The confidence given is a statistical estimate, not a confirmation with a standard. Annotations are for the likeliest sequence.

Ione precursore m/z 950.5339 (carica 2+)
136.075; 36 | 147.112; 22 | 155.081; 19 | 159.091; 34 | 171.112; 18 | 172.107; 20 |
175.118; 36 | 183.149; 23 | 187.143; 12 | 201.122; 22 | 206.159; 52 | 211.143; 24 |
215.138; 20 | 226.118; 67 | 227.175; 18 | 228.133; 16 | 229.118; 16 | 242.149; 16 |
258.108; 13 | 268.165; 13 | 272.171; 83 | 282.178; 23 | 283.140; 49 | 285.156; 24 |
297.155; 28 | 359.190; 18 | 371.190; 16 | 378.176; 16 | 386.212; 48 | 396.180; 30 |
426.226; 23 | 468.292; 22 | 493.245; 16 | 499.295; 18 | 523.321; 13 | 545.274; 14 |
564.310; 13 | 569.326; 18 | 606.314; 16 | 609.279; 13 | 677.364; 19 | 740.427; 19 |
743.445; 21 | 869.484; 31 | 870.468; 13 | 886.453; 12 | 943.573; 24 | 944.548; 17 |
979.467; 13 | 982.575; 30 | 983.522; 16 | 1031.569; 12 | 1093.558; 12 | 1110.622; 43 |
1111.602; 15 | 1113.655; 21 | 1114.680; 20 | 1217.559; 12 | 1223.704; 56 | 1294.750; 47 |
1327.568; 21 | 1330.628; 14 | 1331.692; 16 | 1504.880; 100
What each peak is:
  1504.880 y(13)
  272.171 y(2)
  1223.704 y(10)
  283.140 internal GPQ
  386.212 y(3)
  1294.750 y(11)
  1110.622 y(9)
  175.118 y(1)
  869.484 y(7)
  396.180 b(4)
  982.575 y(8)
  282.178 internal PLA
  677.364 b(7)
  740.427 y(6)
  499.295 y(4)
  371.190 internal QLE
  606.314 b(6)
  378.176 b(4)-H2O
  493.245 b(5)
  523.321 internal PLALQ
  1031.569 b(10)
Hits: {"[Acetyl]-AGPQPLALQLEQLLNPR": 0.99}
Modified residues: acetylation on the N-terminus
Formula: C85H142N24O25
Calculated monoisotopic mass: 1899.0578 Da
Precursor mass error: -2.4 ppm
Intensity explained: 45%
Bonds covered: 12 of 16
Observed mass: 1899.053 Da

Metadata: The sample originates from Homo sapiens. The proteins had been digested by trypsin. Ion dissociation was performed by HCD.